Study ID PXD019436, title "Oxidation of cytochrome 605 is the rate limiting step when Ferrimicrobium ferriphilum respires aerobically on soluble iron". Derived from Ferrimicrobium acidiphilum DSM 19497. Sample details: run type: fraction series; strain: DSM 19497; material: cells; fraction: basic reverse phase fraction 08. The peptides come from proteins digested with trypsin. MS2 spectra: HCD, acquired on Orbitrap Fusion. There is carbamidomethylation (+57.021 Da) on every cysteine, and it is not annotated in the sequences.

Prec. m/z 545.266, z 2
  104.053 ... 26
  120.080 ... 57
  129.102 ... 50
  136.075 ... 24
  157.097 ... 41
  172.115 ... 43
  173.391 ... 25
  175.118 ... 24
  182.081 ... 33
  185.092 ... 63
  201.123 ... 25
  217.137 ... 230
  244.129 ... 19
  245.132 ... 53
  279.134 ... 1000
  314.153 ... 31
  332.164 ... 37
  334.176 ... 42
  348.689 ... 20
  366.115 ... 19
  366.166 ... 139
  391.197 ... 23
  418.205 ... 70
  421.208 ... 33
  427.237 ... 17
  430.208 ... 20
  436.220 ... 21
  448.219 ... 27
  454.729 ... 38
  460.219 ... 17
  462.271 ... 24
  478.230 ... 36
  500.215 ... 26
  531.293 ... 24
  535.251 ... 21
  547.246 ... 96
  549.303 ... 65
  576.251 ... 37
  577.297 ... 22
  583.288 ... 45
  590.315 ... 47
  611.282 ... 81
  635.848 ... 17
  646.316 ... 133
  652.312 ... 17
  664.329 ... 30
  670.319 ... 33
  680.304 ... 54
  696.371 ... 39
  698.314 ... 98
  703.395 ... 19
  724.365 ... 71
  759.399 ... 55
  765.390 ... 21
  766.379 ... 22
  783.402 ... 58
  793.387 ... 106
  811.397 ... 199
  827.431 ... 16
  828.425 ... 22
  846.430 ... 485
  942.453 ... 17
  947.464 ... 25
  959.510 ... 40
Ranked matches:
* FDKGYISPY (50%)
* FDKGYLSPY (50%)
Leucine and isoleucine cannot be told apart here.
Annotated peaks for the first candidate: y1 (182.081), y2 (279.134), y3 (366.166), y7 (827.431), y8 (942.453), b3 (391.197), b4 (448.219), b5 (611.282), b6 (724.365), b7 (811.397), b8^2+ (454.729), b4-H2O (430.208), b7-H2O (793.387), a5 (583.288), a6 (696.371), a7 (783.402), internal-SP-CO (157.097), internal-SP (185.092), internal-IS (201.123), internal-DK (244.129), internal-GYI (334.176), internal-GYIS (421.208), internal-KGYI (462.271), imm(F) (120.080), imm(Y) (136.075)